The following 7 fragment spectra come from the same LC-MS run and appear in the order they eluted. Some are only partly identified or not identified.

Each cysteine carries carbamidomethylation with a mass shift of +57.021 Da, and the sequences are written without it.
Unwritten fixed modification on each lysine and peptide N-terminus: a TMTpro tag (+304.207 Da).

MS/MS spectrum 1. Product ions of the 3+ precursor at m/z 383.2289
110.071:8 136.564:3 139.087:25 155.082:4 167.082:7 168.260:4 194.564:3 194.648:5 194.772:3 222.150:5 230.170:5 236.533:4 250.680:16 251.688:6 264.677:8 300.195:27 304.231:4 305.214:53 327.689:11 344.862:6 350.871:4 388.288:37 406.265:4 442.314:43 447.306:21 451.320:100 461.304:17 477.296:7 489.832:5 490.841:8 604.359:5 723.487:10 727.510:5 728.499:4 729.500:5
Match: not identified
Measured neutral mass: 1146.665 Da

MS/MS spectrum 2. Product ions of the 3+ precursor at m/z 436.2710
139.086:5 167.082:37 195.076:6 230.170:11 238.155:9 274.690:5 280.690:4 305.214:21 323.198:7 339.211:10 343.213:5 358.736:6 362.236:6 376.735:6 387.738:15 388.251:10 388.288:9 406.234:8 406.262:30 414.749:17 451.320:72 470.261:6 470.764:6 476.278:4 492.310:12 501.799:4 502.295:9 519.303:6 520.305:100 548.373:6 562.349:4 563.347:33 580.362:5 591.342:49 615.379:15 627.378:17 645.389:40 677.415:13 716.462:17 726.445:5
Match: no peptide assigned
Measured neutral mass: 1305.791 Da

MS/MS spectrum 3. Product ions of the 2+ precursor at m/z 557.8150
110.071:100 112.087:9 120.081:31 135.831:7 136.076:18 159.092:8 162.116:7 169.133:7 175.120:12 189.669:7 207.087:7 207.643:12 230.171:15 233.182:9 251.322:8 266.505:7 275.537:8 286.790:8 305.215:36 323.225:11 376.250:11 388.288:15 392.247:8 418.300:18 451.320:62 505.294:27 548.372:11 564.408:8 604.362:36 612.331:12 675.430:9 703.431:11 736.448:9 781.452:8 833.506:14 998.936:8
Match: no peptide assigned
Measured neutral mass: 1113.615 Da

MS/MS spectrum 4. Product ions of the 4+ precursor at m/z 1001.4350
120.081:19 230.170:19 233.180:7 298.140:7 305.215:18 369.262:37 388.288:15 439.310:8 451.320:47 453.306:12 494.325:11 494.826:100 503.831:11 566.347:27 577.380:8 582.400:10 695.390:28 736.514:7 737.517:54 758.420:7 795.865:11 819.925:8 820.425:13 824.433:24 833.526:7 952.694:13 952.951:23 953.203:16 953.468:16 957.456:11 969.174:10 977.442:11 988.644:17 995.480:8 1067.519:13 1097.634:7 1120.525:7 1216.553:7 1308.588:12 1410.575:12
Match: unknown
Measured neutral mass: 4001.711 Da

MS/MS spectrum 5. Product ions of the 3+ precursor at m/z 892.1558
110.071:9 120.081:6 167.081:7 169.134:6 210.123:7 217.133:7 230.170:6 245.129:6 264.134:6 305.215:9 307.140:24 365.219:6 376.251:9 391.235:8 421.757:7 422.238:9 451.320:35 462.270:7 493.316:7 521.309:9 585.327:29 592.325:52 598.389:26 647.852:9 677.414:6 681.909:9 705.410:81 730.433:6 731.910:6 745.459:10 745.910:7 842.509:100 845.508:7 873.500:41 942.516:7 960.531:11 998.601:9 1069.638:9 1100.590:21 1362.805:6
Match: none found
Measured neutral mass: 2673.446 Da

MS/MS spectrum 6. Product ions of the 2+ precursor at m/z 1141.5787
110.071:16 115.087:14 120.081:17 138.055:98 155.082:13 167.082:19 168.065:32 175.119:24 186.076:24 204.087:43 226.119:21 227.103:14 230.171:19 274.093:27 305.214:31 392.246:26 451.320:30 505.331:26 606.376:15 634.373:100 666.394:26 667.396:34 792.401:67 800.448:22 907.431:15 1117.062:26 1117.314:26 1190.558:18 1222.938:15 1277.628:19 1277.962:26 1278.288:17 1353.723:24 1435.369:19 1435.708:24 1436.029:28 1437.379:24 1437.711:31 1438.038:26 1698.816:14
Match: no reliable match
Measured neutral mass: 2281.143 Da

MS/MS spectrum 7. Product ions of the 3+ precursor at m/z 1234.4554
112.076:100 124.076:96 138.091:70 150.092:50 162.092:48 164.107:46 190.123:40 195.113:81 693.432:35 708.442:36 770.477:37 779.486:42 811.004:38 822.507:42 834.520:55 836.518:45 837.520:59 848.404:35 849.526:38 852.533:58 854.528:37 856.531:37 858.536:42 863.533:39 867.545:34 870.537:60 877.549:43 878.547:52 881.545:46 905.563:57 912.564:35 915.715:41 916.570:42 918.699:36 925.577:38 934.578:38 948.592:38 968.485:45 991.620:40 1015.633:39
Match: no reliable match
Measured neutral mass: 3700.344 Da

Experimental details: Sample source (organism): Homo sapiens. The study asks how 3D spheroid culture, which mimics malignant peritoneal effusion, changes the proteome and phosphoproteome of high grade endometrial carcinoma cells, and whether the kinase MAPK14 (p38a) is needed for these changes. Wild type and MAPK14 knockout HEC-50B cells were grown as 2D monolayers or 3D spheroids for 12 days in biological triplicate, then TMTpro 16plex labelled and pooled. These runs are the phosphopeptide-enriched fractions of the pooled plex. CSK lysis, reduction/alkylation, LysC/trypsin digestion, TMTpro 16plex labelling, pooling, high pH reversed-phase fractionation, Fe-NTA phosphopeptide enrichment; nanoLC on Aurora C18, 100 min gradient, Orbitrap Exploris 480 turboTMTpro, HCD. The sample: strain: HEC-50B; material: cells; time: 12 days culture; extract: phosphopeptides (Fe-NTA enrichment); mixed conditions: wild type and MAPK14 knockout, 2D monolayer and 3D spheroid; fraction: 1. Digestion of the proteins employed trypsin. Acquired on Orbitrap Exploris 480 with HCD.